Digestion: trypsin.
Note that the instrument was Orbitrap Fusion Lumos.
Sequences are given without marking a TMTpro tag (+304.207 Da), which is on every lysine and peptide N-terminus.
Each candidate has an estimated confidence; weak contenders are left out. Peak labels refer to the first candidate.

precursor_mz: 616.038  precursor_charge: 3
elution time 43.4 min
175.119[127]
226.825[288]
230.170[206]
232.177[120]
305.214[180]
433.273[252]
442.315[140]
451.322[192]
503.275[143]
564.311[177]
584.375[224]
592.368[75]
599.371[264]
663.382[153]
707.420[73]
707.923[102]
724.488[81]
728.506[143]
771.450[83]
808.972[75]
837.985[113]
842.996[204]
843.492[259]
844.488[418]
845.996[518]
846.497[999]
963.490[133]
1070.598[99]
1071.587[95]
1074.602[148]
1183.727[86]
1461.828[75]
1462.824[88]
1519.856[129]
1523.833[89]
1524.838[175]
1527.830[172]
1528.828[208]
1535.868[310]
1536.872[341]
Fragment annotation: y1 451.322, y2²⁺ 442.315, y5 1183.727, y5²⁺ 592.368, y7²⁺ 707.420, b1 433.273, b2 564.311, b3 663.382, b6 963.490, whole tag 305.214, y7²⁺ isotope 707.923
Peptide matches:
1. QMVANDKK (very high, 99%)
Modified residues: only the fixed ones
Intensity explained: 20%
Backbone bonds with an ion: 5 of 7
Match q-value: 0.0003